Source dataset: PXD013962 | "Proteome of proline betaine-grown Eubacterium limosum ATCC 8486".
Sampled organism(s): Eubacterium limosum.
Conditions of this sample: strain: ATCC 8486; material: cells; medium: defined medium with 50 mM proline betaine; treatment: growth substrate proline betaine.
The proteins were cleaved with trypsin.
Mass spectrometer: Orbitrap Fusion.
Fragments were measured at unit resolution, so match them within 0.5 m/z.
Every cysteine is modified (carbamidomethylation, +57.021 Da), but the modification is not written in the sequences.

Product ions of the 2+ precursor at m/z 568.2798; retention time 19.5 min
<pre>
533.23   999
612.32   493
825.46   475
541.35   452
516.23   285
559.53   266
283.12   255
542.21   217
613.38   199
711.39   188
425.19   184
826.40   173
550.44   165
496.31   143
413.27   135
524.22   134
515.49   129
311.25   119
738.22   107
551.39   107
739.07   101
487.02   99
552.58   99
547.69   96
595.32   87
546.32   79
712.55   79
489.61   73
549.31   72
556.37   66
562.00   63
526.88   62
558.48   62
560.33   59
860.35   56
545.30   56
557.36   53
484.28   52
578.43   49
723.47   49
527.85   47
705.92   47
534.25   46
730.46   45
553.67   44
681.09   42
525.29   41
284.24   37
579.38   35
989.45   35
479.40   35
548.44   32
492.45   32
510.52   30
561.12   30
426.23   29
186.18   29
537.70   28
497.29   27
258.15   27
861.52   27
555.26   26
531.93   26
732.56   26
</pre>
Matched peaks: y3 +HEK (413.27), y4 +A (484.28), y5 +G (541.35), y6 +A (612.32), y7 +V (711.39), y8 +N (825.46), y9²⁺ +F (487.02), b2 +YF (311.25), b3 +N (425.19), b4 +V (524.22), b5 +A (595.32), b7 +GA (723.47), b8 +H (860.35), b9 +E (989.45), y2-H2O (258.15), a2 (283.12), a4 (496.31), parent-H2O²⁺ (559.53), b3 isotope (426.23), b4 isotope (525.29), y5 isotope (542.21), y6 isotope (613.38), y7 isotope (712.55), y8 isotope (826.40), b8 isotope (861.52)
ID: YFNVAGAHEK
Estimated probability: 0.99
PTMs: none | Monoisotopic mass: 1134.5458 Da | Intensity explained: 54% | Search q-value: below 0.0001 | From protein: UDP-glucose 4-epimerase (B2M23_07310, A0AAC9QT07) | Location: 168-177 | Taxon: Eubacterium limosum | Observed mass: 1134.545 Da | Order not fixed by the main ion series: none